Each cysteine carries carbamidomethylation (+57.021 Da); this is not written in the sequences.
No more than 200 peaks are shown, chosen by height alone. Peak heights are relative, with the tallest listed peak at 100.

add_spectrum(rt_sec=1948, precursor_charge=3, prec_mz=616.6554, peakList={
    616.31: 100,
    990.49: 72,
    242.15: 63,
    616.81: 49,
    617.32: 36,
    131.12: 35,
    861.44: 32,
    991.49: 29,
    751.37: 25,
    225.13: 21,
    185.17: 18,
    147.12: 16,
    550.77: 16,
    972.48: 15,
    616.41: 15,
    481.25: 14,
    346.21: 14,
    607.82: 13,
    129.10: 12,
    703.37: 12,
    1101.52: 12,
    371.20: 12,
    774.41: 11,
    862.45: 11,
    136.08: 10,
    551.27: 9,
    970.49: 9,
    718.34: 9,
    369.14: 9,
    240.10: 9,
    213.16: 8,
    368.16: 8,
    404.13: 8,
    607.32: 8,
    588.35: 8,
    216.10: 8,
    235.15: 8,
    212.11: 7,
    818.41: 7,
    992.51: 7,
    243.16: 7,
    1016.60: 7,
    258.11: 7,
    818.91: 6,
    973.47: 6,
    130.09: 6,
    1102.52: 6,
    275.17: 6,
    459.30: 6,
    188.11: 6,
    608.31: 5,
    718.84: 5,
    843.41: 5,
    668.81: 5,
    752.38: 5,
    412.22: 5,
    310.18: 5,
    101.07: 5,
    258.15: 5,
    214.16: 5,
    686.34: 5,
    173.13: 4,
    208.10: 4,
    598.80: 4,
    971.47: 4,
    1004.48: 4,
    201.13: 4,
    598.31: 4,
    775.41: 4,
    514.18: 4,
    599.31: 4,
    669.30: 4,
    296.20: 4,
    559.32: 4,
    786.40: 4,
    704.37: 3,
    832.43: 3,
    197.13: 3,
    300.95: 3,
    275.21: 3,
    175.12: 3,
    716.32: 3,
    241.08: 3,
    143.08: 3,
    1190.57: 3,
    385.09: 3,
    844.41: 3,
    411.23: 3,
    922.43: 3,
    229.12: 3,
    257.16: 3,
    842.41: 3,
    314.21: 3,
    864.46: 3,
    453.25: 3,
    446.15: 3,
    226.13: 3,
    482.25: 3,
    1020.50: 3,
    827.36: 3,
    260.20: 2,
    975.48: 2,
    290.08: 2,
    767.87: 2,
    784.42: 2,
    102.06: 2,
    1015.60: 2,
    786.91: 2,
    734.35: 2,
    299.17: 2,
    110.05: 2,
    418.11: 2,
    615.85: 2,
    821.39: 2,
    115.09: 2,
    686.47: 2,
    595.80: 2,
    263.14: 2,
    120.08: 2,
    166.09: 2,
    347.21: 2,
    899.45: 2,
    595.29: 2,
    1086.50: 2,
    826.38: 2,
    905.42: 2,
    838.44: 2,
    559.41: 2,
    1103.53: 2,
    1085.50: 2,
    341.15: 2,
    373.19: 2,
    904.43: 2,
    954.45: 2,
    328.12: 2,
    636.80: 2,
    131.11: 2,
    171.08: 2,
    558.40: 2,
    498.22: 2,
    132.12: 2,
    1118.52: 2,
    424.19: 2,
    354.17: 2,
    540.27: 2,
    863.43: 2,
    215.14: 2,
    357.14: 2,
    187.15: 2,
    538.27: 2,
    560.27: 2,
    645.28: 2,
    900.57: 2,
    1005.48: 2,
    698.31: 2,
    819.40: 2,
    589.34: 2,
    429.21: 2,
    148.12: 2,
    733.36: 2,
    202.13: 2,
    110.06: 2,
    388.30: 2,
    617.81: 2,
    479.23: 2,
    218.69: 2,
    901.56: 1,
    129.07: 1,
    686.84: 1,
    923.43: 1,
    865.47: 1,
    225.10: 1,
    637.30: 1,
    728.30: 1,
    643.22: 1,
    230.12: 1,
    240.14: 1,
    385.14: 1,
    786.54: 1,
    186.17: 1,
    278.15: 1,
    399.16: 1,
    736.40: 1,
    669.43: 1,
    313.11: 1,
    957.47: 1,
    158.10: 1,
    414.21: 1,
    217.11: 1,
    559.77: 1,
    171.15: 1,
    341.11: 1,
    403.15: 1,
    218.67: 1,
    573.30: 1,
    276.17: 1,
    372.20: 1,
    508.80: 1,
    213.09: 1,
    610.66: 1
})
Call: VITVVM[+15.9949]NAGDGETNKGAR [90%]
Mods: oxidation on M6
Formula: C75H130N24O28S
Theoretical neutral mass: 1846.9207 Da
Share of listed intensity explained: 8%
Bonds covered: 9 of 17
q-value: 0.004
Precursor neutral mass: 1846.944 Da
Stretches of unproven order: V1-I2, G9-D10, G11-A17
Fragment ions:
102.06,Imm-E
158.10,y(1)-NH3
175.12,y(1)
185.17,a(2)
186.17,a(2) M+1
213.16,b(2)
296.20,b(3)-H2O
314.21,b(3)
538.27,y(11)++
595.29,y(12)++
610.66,precursor-H2O+++
668.81,y(13)++
686.34,y(14)-CH4SO++
718.34,y(14)++
718.84,y(14)++ M+1
767.87,y(15)++
786.40,y(16)-CH4SO++
786.91,y(16)-CH4SO++ M+1
818.41,y(16)++
818.91,y(16)++ M+1
832.43,y(8)
1004.48,y(10)
1005.48,y(10) M+1
Probable co-eluting peptide: LQESADELAQK/2 at m/z 616.32, with y(1) 147.12, b(2) 242.15, y(2) 275.17, y(3) 346.21, b(3) 371.20, y(4) 459.30, y(6) 703.37, y(7) 774.41, y(8) 861.44, y(9) 990.49

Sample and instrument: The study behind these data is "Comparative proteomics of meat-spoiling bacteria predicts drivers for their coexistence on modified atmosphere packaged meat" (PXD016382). Sample details: material: bacterial cells; medium: meat simulation medium; time: exponential growth phase. The protease used was trypsin. Which instrument and fragmentation? Q Exactive HF-X and HCD.